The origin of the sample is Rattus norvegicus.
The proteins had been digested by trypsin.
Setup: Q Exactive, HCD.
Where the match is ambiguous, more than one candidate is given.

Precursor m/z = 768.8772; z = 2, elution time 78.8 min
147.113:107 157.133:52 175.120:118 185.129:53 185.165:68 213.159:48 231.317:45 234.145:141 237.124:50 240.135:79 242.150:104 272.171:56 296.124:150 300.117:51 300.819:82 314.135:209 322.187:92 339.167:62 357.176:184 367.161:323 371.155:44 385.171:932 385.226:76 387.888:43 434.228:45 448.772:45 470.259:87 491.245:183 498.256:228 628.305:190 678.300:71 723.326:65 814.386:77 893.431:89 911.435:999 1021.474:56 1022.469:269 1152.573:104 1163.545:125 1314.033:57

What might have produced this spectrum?
(-17.03)-QTTALQPWHGAESK (99%)

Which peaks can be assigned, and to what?
  147.113 y1
  157.133 AL-CO internal
  185.129 AL internal
  234.145 y2
  242.150 LQ internal
  296.124 b3-H2O
  314.135 b3
  357.176 a4
  367.161 b4-H2O
  385.171 b4
  434.228 y4
  470.259 a5
  491.245 y5
  498.256 b5
  628.305 y6
  678.300 PWHGAE internal
  814.386 y7
  893.431 y8-H2O
  911.435 y8
  1022.469 y9-NH3
  1152.573 y10

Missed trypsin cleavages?
The peptide contains none.

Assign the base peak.
That's y8 at m/z 911.435, in other words the last 8 residues (PWHGAESK), charge 1+.

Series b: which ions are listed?
b3, b4 and b5.

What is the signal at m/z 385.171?
That peak, m/z 385.171, is b4: the first 4 residues (QTTA), charge 1+.